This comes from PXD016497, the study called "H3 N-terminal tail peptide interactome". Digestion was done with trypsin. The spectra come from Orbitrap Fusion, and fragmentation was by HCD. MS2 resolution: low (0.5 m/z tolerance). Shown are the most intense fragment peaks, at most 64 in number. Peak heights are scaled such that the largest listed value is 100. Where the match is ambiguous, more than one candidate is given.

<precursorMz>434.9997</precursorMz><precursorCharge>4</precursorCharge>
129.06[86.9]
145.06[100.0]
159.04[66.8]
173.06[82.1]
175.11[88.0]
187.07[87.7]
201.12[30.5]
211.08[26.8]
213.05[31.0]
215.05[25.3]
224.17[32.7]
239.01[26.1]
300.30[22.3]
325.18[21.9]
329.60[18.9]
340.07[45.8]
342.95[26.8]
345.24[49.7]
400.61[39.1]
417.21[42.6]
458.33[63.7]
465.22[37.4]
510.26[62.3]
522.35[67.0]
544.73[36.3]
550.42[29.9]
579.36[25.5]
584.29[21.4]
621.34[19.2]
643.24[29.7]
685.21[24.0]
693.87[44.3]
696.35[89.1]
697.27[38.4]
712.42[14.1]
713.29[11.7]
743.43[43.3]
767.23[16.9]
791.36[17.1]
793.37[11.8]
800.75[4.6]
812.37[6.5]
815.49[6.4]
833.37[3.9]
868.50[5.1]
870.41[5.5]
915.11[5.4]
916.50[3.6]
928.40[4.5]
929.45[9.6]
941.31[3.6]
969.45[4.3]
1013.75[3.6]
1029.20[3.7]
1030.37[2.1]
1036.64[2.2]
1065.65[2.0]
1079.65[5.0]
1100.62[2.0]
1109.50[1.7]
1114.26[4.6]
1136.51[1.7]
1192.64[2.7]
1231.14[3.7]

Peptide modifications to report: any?
No, nothing to report.

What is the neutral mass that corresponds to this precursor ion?
The calculation (m/z − 1.00728) × 4 returns 1735.970 Da.

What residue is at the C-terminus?
It is arginine (R).

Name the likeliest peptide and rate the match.
HTITQIKDAIRDGLR [very high]

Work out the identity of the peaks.
173.06 y3 2+
175.11 y1
211.08 a2
239.01 b2
345.24 y3
400.61 y7 2+
458.33 y8 2+
465.22 b12 3+
522.35 y9 2+
643.24 y11 2+
693.87 y12 2+
712.42 y6-NH3
791.36 y14-H2O 2+

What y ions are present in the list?
y1, y3, y7, y8, y9, y11 and y12.